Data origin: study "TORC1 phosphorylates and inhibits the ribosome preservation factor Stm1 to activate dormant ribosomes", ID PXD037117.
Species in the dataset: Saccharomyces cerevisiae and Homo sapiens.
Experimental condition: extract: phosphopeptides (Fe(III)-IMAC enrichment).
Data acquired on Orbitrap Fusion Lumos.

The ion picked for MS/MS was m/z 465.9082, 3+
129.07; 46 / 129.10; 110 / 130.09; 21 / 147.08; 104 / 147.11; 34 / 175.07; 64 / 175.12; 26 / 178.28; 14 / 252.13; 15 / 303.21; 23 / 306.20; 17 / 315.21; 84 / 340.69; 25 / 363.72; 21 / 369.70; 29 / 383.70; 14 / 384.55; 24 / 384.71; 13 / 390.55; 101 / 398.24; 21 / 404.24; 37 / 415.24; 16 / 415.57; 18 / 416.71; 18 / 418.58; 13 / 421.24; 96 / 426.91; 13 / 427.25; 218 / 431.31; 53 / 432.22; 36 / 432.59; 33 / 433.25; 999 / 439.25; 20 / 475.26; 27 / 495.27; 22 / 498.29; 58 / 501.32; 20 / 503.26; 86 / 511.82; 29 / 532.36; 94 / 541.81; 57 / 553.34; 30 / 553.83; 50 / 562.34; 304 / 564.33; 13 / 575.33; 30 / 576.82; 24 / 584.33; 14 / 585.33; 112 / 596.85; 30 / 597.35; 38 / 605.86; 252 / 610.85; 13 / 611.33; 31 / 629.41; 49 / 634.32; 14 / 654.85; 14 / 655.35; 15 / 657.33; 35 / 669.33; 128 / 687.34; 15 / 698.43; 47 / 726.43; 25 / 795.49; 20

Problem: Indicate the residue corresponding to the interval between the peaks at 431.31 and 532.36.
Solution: Observed 101.05, residue mass 101.05, matched to threonine (T).

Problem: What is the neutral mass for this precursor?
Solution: Neutral mass: 1394.703 Da; formula: (m/z − 1.00728) × 3.

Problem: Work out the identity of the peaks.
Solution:
147.11 y1 +K
303.21 y2 +R
431.31 y3 +K
532.36 y4 +T
629.41 y5 +P
315.21 y5^2+
611.33 y10^2+
654.85 y11^2+ +S
175.07 b2 +SS
432.22 b4 +TR
503.26 b5 +A
252.13 b5^2+
129.10 y1-18
130.09 y1-17
306.20 y5-18^2+
698.43 y6-98
795.49 y7-98
398.24 y7-98^2+
511.82 y9-98^2+
562.34 y10-98^2+
605.86 y11-98^2+
669.33 b7-98
383.70 b8-98^2+
147.08 a2
475.26 a5
433.25 prec-98^3+
655.35 y11^2+ isotope

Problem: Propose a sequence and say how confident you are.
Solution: SSTRAPS[+79.9663]PTKRK
Chance of being right: 99%
Next best: n/a

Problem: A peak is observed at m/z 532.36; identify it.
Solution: Assignment for m/z 532.36: y4, i.e. the last 4 residues (TKRK), charge 1+.

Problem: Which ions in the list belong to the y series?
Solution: y1, y2, y3, y4, y5, y10 and y11.

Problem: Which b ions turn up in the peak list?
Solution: b2, b4 and b5.